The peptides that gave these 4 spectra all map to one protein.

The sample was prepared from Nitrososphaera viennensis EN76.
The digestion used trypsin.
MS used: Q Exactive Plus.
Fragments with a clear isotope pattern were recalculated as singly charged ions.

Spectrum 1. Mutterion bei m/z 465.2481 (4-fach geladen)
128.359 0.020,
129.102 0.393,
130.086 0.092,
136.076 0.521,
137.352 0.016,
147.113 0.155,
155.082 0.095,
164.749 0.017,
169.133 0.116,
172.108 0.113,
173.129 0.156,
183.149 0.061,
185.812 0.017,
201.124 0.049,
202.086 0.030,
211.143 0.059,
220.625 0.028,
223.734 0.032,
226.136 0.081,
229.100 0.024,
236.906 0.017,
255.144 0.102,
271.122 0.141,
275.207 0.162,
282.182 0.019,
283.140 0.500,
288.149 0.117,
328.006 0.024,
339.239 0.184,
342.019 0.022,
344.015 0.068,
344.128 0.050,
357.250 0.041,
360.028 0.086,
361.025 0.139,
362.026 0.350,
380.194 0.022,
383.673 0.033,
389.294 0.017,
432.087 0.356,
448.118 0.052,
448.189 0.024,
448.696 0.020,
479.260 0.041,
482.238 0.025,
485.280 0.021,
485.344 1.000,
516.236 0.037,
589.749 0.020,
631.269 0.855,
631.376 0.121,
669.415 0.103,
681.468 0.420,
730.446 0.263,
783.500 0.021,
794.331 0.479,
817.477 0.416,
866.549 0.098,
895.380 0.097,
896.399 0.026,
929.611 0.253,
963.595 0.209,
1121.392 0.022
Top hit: MRPMDYTPGQPVPLKK [99%]
Labelled peaks: 485.344 y4, 631.269 b5, 136.076 imm(Y), 283.140 internal PGQ, 794.331 b6, 681.468 y6, 129.102 y1-H2O, 963.595 y9, 339.239 internal PLK, 275.207 y2, 147.113 y1, 271.122 b2-NH3, 288.149 b2, 866.549 y8, 895.380 b7, 155.082 internal PG, 130.086 y1-NH3, 183.149 internal PL-CO, 211.143 internal PL, 344.128 internal PMD, 479.260 internal PGQPV, 516.236 b4, 448.189 b7++, 229.100 internal PM, 380.194 internal PGQP

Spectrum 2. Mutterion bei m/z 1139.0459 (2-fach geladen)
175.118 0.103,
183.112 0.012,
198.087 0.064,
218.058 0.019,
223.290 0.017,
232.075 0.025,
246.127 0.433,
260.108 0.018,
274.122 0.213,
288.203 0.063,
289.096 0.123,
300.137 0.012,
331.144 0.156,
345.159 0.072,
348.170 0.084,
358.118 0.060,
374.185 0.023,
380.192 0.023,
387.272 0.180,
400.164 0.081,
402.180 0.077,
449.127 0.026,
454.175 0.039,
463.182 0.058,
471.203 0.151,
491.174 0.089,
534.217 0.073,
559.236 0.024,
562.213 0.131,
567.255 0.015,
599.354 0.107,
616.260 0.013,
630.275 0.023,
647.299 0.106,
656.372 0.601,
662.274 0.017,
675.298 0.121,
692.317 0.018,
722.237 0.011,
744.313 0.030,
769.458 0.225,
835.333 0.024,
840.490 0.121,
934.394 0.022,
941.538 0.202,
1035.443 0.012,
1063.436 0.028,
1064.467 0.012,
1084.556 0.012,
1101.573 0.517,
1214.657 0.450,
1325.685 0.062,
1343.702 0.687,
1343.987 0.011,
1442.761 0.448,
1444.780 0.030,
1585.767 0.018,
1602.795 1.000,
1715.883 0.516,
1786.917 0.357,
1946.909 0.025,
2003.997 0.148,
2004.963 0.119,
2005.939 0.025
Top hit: C[+57.0215]IGC[+57.0215]ALC[+57.0215]VEIC[+57.0215]TALGPDVLR [99%]
Labelled peaks: 1602.795 y14, 1343.702 y12, 656.372 y6, 1101.573 y10, 1715.883 y15, 1214.657 y11, 1442.761 y13, 246.127 a2, 1786.917 y16, 769.458 y7, 274.122 b2, 941.538 y9, 387.272 y3, 331.144 b3, 562.213 b5, 289.096 internal GC[+57.0215]A, 675.298 b6, 840.490 y8, 599.354 y5, 647.299 a6, 175.118 y1, 491.174 b4, 402.180 internal IGC[+57.0215]A, 534.217 a5, 345.159 internal C[+57.0215]AL, 288.203 y2, 1325.685 y12-H2O, 463.182 a4, 1063.436 b9, 232.075 internal C[+57.0215]A, 835.333 b7, 934.394 b8, 218.058 internal GC[+57.0215], 1585.767 y14-NH3, 260.108 internal C[+57.0215]V, 1084.556 y10-NH3, 1035.443 a9

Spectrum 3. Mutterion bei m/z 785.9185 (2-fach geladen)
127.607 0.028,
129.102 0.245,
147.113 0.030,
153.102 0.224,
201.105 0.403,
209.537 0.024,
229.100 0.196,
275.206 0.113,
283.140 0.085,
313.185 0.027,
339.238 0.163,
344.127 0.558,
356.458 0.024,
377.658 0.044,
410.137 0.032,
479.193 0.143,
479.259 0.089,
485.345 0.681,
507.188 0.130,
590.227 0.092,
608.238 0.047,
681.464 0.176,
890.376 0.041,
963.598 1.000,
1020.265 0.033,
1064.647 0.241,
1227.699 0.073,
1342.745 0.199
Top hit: PMDYTPGQPVPLKK [99%]
Labelled peaks: 963.598 y9, 485.345 y4, 344.127 b3, 201.105 a2, 129.102 y1-H2O, 1064.647 y10, 1342.745 y12, 229.100 b2, 681.464 y6, 339.238 internal PLK, 479.193 a4, 507.188 b4, 275.206 y2, 590.227 b5-H2O, 479.259 internal PGQPV, 283.140 internal PGQ, 1227.699 y11, 608.238 b5, 890.376 b8, 410.137 internal MDY, 147.113 y1

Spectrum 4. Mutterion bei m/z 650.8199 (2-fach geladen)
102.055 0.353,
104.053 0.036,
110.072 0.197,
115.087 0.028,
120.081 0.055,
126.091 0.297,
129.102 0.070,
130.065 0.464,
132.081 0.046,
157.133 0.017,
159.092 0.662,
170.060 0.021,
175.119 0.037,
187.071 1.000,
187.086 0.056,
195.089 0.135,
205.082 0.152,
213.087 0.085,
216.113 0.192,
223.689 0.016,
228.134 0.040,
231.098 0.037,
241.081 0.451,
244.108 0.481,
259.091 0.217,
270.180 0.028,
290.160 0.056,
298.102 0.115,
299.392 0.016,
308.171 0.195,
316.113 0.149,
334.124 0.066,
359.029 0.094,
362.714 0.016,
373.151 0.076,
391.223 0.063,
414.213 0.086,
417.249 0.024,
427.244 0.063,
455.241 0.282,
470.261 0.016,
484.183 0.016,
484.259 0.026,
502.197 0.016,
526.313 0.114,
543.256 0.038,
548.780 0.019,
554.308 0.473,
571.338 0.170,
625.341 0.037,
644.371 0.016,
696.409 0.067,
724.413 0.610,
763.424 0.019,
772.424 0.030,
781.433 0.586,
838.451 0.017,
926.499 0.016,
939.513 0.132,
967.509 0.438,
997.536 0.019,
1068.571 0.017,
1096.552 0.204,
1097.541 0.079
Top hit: HGLFVK[+42.0106]GWEEG [90%]
Labelled peaks: 187.071 y2-H2O, 159.092 imm(W), 724.413 b6, 781.433 b7, 244.108 internal GW, 554.308 b5, 241.081 internal EE-H2O, 967.509 b8, 102.055 imm(E), 126.091 imm(K(ac)-NH3), 455.241 b4, 259.091 internal EE, 1096.552 b9, 110.072 imm(H), 308.171 b3, 216.113 internal GW-CO, 205.082 y2, 316.113 y3-H2O, 195.089 b2, 939.513 a8, 526.313 a5, 414.213 internal K[+42.0106]GW, 373.151 internal GWE, 334.124 y3, 427.244 a4, 391.223 b7++, 290.160 b3-H2O, 120.081 imm(F), 228.134 internal K[+42.0106]G, 543.256 internal K[+42.0106]GWE, 231.098 internal EE-CO, 270.180 internal VK[+42.0106], 484.259 b8++, 417.249 internal FVK[+42.0106], 548.780 b9++, 763.424 b7-H2O, 362.714 b6++, 502.197 y4-H2O

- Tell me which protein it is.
  4Fe-4S ferredoxin iron-sulfur binding domain protein (NVIE_020610, A0A060HLF0).

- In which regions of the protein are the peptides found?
  CIGCALCVEICTALGPDVLR (14-33), MRPMDYTPGQPVPLKK (71-86), PMDYTPGQPVPLKK (73-86), HGLFVKGWEEG (87-97).

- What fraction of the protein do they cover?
  The covered part amounts to 47 of 97 residues (48%).